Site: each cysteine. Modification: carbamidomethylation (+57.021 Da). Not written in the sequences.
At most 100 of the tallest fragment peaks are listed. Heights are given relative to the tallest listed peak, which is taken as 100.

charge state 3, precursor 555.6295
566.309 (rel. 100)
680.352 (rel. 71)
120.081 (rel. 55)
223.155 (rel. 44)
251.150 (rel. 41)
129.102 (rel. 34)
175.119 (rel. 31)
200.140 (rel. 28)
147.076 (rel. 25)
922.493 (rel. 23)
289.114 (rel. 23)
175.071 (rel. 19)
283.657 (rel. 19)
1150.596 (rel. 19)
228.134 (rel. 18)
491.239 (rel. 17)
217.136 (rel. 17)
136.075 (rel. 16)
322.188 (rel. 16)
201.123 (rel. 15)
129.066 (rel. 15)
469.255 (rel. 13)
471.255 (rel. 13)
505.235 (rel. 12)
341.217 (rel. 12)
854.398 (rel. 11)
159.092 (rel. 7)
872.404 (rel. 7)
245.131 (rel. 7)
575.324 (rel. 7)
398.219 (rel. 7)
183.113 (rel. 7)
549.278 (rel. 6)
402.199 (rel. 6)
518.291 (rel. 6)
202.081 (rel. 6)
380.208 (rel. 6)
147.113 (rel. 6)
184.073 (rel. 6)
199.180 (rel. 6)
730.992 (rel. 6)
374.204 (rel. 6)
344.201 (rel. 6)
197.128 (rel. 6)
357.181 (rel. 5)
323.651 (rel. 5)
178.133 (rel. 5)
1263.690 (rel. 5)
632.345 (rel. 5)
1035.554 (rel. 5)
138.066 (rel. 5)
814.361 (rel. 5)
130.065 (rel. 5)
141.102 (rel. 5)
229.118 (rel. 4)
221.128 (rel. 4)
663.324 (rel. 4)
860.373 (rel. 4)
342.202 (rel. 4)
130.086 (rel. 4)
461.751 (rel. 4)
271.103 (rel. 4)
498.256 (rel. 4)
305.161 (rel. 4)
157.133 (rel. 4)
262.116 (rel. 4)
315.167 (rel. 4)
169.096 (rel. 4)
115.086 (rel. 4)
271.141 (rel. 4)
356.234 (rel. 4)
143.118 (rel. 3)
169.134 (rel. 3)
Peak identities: y1 +R 175.12 | y2 +F 322.19 | y3 +F 469.26 | y4 +P 566.31 | y4^2 283.66 | y5 +N 680.35 | y6 +K(+114.04) 922.49 | y6^2 461.75 | y7^2 +L 518.29 | y8 +D 1150.60 | y9 +L 1263.69 | y9^2 632.35 | b2 +SS 175.07 | b3 +N 289.11 | b4 +L 402.20 | y2-17 305.16 | y4-17 549.28 | y5-17 663.32 | b3-18 271.10 | b5-17 498.26 | a2 147.08 | a4 374.20 | internal SN-18 184.07 | internal NL-28 200.14 | internal LD-28 201.12 | internal SN 202.08 | internal PF-28 217.14 | internal NL 228.13 | internal LD 229.12 | internal PF 245.13 | internal SNL 315.17 | internal NLL 341.22 | internal LLD 342.20 | internal DLK(+114.04) 471.26 | imm(F) 120.08
Likeliest peptide: SSNLLDLK(+114.04)NPFFR, 99%
Monoisotopic mass: 1663.8682 Da
Precursor error: -0.9 ppm
Backbone bonds with an ion: 11 of 12
Protein match: Histone-arginine methyltransferase CARM1 (Carm1, Q9WVG6)
Organism: Mus musculus

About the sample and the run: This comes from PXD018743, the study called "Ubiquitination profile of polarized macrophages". The sample is from Mus musculus. Cleavage enzyme: trypsin. For these measurements the instrument was Q Exactive and fragmentation was done by HCD.